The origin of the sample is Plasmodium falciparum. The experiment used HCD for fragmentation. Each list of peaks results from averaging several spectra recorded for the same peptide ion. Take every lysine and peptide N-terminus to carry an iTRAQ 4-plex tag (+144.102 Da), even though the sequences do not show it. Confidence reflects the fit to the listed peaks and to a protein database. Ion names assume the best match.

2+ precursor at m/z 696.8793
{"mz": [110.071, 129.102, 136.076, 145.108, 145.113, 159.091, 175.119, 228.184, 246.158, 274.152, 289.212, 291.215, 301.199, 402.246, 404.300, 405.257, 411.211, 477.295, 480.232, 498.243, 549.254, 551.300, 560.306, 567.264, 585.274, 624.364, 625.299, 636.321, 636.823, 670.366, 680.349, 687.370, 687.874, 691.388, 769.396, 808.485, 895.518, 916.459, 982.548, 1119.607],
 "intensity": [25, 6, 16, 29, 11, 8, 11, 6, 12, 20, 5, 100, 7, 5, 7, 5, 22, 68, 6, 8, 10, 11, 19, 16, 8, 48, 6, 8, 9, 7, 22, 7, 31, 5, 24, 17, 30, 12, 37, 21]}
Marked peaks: 110.071 is H immonium, 145.108 is cleaved tag, 159.091 is W immonium, 246.158 is a1, 274.152 is b1, 291.215 is y1, 411.211 is b2, 477.295 is y2, 480.232 is b3-H2O, 498.243 is b3, 551.300 is y8-H2O++, 560.306 is y8++, 567.264 is b4-H2O, 585.274 is b4, 624.364 is y3, 680.349 is b5-H2O, 687.874 is precursor-H2O++, 769.396 is b6, 808.485 is y5, 895.518 is y6, 916.459 is b7, 982.548 is y7, 1119.607 is y8
Best match: EHSSLAFWK
Estimated probability: 0.99
Modifications: only the fixed ones
Chemical formula: C60[13C]6H97N15[15N]2O16
Cleavages seen: 7 of 8
Order not shown by the fragments: L5-A6